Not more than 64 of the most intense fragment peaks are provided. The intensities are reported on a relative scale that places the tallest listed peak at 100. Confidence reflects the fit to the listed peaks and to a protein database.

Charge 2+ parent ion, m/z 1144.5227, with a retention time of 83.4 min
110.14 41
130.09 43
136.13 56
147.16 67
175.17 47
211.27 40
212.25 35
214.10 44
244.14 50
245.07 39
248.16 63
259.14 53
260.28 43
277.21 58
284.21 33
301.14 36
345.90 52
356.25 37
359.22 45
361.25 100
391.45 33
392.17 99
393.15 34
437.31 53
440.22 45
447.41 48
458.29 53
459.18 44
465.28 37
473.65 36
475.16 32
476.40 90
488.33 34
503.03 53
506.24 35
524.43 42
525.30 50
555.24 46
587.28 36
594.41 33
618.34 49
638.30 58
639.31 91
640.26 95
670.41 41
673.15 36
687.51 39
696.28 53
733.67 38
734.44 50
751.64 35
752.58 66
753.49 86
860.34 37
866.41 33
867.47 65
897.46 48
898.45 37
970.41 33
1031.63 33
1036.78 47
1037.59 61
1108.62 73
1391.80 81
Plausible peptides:
1) VNEDEM(+15.99)YPGEAGIDIYN(+0.98)LTK (90%)
PTMs: oxidation on M6 and deamidation on N17
Monoisotopic mass: 2287.0202 Da
Intensity explained: 34%
Neutral mass: 2287.031 Da
Order not fixed by the main ion series: V1-N2, E3-D4, P8-E10, G12-I13
Fragment annotation:
m/z 361.25: y3+
m/z 639.31: y5+
m/z 476.40: y4+
m/z 1391.80: y13+
m/z 1108.62: y10+
m/z 147.16: y1+
m/z 752.58: y6+
m/z 867.47: y7+
m/z 248.16: y2+
m/z 1037.59: y9+
m/z 136.13: immonium Y
m/z 458.29: b4+
m/z 734.44: b6+
m/z 897.46: b7+
m/z 440.22: b4-H2O+
m/z 214.10: b2+
m/z 587.28: b5+

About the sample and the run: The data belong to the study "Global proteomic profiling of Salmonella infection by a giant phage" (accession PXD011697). The origin of the sample is Salmonella phage SPN3US. Conditions of this sample: material: cells; medium: M9CA medium with glucose. Digestion was done with trypsin. Acquisition was done on Orbitrap Fusion Lumos. Fragment masses are of low resolution, good to about 0.5 m/z.